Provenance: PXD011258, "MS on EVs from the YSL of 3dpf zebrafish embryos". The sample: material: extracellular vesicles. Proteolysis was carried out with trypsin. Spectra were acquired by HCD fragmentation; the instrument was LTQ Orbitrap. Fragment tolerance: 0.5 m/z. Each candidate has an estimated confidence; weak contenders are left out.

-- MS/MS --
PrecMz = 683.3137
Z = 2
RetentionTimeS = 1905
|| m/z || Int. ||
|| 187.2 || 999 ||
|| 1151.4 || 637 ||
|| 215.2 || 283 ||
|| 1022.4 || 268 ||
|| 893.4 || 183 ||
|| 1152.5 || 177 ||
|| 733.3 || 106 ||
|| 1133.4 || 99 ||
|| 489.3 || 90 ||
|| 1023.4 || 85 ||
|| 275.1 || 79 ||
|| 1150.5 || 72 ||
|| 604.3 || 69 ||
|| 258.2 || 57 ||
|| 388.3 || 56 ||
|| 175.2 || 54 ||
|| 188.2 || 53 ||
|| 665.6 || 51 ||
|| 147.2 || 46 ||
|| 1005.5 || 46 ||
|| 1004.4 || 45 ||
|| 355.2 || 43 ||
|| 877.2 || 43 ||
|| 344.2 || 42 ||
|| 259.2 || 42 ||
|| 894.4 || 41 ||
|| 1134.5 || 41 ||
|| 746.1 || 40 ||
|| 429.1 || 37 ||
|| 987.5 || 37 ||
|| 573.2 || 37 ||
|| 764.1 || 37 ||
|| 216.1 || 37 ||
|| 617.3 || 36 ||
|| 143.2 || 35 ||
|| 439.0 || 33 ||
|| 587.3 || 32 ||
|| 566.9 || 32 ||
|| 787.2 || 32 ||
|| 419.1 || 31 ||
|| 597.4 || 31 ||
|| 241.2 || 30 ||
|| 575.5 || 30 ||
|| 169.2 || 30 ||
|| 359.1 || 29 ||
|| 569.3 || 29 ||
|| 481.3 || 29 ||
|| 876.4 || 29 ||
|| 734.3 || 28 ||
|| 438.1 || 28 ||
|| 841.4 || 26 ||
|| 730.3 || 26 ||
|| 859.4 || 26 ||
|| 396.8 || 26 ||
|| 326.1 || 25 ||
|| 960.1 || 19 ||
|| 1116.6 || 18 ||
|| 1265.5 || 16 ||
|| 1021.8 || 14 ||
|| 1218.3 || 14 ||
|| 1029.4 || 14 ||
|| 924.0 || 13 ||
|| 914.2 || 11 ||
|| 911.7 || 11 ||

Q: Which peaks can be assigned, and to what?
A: {"147.2": "y1 +K", "275.1": "y2 +Q", "388.3": "y3 +L", "489.3": "y4 +T", "604.3": "y5 +D", "733.3": "y6 +E", "893.4": "y7 +C(cam)", "1022.4": "y8 +E", "1151.4": "y9 +E", "215.2": "b2 +TI", "344.2": "b3 +E", "877.2": "b7", "258.2": "y2-17", "587.3": "y5-17", "876.4": "y7-17", "1004.4": "y8-18", "1005.5": "y8-17", "1133.4": "y9-18", "326.1": "b3-18", "859.4": "b7-18", "187.2": "a2", "894.4": "y7+i", "1023.4": "y8+i", "1152.5": "y9+i"}

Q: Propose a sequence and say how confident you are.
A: TIEEC(cam)EDTLQK
ID confidence: 0.99